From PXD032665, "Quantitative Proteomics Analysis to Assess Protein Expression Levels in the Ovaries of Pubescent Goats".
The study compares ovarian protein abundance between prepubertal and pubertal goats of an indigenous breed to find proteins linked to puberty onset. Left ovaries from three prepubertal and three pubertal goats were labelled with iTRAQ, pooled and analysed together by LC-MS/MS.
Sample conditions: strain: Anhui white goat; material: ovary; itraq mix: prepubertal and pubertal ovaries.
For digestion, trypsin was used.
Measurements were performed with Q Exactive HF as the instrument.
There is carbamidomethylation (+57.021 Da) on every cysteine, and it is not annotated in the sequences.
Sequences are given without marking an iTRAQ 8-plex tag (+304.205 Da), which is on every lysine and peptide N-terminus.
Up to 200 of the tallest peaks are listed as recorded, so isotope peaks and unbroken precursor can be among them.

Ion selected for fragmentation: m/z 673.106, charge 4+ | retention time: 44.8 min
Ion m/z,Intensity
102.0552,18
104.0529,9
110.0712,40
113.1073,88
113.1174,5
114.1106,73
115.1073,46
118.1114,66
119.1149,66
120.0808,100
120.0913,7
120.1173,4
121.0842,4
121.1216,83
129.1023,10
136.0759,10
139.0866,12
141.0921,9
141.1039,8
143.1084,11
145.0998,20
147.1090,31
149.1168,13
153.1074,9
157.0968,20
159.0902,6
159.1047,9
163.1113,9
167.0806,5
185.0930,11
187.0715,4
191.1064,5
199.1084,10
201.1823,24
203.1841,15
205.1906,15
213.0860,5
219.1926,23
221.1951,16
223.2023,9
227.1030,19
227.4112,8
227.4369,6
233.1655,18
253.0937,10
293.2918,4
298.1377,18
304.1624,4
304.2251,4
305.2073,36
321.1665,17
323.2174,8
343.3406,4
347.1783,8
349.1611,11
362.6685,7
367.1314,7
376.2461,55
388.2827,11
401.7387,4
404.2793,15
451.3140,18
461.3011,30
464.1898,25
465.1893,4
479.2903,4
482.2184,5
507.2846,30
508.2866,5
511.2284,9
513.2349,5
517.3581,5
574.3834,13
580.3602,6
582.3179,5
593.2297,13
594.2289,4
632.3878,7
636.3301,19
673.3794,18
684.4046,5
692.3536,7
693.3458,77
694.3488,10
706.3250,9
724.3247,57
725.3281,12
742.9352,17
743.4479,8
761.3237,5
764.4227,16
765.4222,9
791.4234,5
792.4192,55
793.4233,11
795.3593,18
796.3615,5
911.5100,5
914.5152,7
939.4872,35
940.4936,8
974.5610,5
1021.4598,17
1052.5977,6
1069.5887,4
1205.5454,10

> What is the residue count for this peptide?
It contains 20 residues.

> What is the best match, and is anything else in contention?
AMEGVFIKPSPEAPGGHDEL - 0.99

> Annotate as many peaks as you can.
513.2349 -> y4, 724.3247 -> y7, 362.6685 -> y7++, 795.3593 -> y8, 1021.4598 -> y10, 511.2284 -> y10++, 1205.5454 -> y12, 376.2461 -> b1, 507.2846 -> b2, 636.3301 -> b3, 693.3458 -> b4, 792.4192 -> b5, 939.4872 -> b6, 742.9352 -> b8++, 706.3250 -> y7-H2O, 974.5610 -> b13-H2O++, 479.2903 -> a2, 764.4227 -> a5, 298.1377 -> internal PEA, 304.1624 -> internal GVF, 349.1611 -> internal PGGH, 367.1314 -> internal GGHD, 464.1898 -> internal PGGHD, 593.2297 -> internal PGGHDE, 102.0552 -> immonium E, 104.0529 -> immonium M, 110.0712 -> immonium H, 113.1073 -> reporter, 113.1174 -> reporter, 114.1106 -> reporter, 115.1073 -> reporter, 118.1114 -> reporter, 119.1149 -> reporter, 120.1173 -> reporter, 121.1216 -> reporter, 465.1893 -> internal PGGHD isotope, 508.2866 -> b2 isotope, 594.2289 -> internal PGGHDE isotope, 694.3488 -> b4 isotope, 725.3281 -> y7 isotope, 765.4222 -> a5 isotope, 793.4233 -> b5 isotope, 796.3615 -> y8 isotope, 940.4936 -> b6 isotope